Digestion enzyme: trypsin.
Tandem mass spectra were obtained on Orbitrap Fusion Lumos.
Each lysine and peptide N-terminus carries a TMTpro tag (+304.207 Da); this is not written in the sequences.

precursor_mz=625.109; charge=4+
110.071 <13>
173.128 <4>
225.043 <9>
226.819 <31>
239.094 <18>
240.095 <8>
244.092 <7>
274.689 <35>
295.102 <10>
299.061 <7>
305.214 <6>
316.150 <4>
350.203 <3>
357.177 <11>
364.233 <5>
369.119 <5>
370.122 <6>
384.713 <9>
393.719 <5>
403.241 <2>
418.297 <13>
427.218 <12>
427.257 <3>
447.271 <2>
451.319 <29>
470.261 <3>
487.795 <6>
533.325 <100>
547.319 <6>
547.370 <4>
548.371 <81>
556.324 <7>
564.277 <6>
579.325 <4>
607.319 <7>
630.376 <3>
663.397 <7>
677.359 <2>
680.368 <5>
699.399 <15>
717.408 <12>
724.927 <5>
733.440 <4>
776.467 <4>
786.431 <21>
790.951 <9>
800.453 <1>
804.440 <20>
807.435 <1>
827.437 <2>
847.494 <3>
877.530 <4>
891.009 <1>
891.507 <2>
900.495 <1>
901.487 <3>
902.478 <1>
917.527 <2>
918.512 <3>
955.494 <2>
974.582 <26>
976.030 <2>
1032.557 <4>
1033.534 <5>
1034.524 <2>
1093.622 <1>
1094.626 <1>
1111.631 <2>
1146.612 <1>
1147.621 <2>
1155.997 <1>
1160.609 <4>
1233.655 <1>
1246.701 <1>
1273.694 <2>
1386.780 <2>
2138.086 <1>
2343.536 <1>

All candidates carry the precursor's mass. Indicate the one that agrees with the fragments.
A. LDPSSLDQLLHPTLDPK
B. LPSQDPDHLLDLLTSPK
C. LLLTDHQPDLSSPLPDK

Option A. Matched b and y ions per candidate: 23 for A, 4 for B and 3 for C.

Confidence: 0.99
Fragment assignments:
110.071 → imm H
244.092 → DQ internal
274.689 → y(2)(2+)
305.214 → cleaved tag
316.150 → SLD internal
357.177 → LDQ internal
364.233 → LLH internal
418.297 → b(1)
427.218 → PTLD internal
451.319 → y(1)
470.261 → LDQL internal
487.795 → y(6)(2+)
533.325 → b(2)
547.319 → y(7)-18(2+)
548.371 → y(2)
556.324 → y(7)(2+)
630.376 → b(3)
663.397 → y(3)
699.399 → b(4)-18
717.408 → b(4)
724.927 → y(10)-17(2+)
733.440 → y(10)(2+)
786.431 → b(5)-18
790.951 → y(11)(2+)
804.440 → b(5)
847.494 → y(12)(2+)
877.530 → y(5)
891.009 → y(13)(2+)
891.507 → y(13)(2+) iso1
917.527 → b(6)
974.582 → y(6)
1032.557 → b(7)
1093.622 → y(7)-18
1094.626 → y(7)-18 iso1
1111.631 → y(7)
1160.609 → b(8)
1273.694 → b(9)
1386.780 → b(10)